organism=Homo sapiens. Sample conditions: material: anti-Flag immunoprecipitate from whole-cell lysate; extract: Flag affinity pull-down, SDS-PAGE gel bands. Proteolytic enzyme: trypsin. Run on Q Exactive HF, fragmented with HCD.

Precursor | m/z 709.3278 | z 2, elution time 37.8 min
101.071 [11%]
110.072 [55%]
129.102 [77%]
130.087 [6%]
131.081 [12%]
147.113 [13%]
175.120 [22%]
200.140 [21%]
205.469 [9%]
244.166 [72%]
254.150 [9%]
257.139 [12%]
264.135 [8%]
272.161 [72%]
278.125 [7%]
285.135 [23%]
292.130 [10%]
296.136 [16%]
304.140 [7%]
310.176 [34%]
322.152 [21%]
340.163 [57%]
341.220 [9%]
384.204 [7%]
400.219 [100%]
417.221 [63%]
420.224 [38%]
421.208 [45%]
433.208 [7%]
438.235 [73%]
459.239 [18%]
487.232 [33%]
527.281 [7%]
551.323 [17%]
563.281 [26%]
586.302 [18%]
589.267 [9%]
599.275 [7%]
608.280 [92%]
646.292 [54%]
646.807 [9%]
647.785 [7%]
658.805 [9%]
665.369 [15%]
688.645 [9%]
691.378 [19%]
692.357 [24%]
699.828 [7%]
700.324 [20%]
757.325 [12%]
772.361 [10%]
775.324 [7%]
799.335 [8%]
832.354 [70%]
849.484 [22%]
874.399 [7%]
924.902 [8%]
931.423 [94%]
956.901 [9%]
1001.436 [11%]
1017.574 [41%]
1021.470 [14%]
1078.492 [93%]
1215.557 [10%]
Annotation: none
Leading candidate: none found
Precursor neutral mass: 1416.641 Da